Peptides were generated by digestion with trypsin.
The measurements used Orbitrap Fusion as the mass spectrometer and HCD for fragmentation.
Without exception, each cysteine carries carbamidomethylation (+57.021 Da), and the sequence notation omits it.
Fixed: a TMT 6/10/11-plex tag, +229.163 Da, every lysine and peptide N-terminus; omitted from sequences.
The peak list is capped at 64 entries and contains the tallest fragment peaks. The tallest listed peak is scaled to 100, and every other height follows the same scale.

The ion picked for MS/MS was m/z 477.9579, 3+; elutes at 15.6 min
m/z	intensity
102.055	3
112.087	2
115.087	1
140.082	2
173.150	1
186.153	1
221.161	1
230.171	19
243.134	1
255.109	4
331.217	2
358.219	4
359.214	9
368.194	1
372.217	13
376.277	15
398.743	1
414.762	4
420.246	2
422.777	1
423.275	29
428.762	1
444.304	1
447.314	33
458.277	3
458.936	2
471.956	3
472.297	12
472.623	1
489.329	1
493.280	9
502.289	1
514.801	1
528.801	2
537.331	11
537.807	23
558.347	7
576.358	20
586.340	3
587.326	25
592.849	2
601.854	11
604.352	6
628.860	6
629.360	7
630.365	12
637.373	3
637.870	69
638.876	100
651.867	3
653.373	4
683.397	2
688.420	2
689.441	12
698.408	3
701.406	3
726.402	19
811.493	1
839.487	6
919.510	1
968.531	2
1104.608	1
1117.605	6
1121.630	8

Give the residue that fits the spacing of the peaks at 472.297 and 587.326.
The gap is 115.029, which matches aspartate (D), residue mass 115.027.

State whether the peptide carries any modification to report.
No.

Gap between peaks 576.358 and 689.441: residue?
With a residue mass of 113.084, leucine or isoleucine (L/I) matches the gap of 113.083.

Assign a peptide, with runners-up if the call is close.
ELDRLEAK - 99%

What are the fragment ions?
102.055: imm. E, 112.087: imm. R-NH3, 230.171: tag ion, 243.134: int. LE, 331.217: a1, 359.214: b1, 372.217: b4^2, 376.277: y1, 414.762: y5-NH3^2, 420.246: b5-NH3^2, 423.275: y5^2, 428.762: b5^2, 444.304: a2, 447.314: y2, 471.956: precursor-H2O^3, 472.297: b2, 493.280: b6^2, 528.801: b7^2, 537.331: y7^2, 558.347: y3-H2O, 576.358: y3, 587.326: b3, 689.441: y4, 726.402: b4-NH3, 839.487: b5-NH3, 968.531: b6-NH3

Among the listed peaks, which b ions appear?
b1, b2, b3, b4, b5, b6 and b7.

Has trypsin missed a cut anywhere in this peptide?
It contains 1, located after R4.